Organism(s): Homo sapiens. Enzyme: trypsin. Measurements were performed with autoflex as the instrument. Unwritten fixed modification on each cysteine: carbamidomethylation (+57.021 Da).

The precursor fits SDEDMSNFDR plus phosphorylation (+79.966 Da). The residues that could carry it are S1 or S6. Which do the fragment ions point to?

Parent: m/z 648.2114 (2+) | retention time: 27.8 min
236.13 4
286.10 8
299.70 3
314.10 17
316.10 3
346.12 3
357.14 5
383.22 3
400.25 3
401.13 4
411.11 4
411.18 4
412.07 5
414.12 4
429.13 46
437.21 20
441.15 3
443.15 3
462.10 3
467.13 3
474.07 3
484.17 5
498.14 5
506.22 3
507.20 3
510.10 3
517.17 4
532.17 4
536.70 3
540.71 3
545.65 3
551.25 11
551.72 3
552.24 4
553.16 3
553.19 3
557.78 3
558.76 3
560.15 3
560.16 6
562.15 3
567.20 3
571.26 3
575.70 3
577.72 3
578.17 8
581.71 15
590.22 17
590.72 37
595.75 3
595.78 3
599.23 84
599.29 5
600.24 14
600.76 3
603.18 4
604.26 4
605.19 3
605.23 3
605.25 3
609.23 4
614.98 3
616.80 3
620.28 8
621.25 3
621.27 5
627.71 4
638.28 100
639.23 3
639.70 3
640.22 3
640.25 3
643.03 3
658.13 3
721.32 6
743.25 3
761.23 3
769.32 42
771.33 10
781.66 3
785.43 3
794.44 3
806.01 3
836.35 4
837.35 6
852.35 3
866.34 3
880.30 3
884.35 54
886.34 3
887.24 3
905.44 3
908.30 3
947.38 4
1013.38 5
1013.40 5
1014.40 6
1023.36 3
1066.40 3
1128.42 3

y5 at 638.28, y6 at 769.32 and y7 at 884.35 can be explained by S1 but not by S6. Site = S1; peptide = S(ph)DEDMSNFDR.

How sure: 0.99
Matched peaks: 314.10: b3-H3PO4; 412.07: b3; 429.13: b4-H3PO4; 437.21: y3; 507.20: y8^2+; 551.25: y4; 560.16: b5-H3PO4; 599.23: precursor-H3PO4^2+; 620.28: y5-H2O; 621.27: y5-NH3; 638.28: y5; 639.70: precursor-NH3^2+; 658.13: b5; 761.23: b7-H3PO4; 769.32: y6; 866.34: y7-H2O; 884.35: y7; 908.30: b8-H3PO4; 1013.40: y8; 1128.42: y9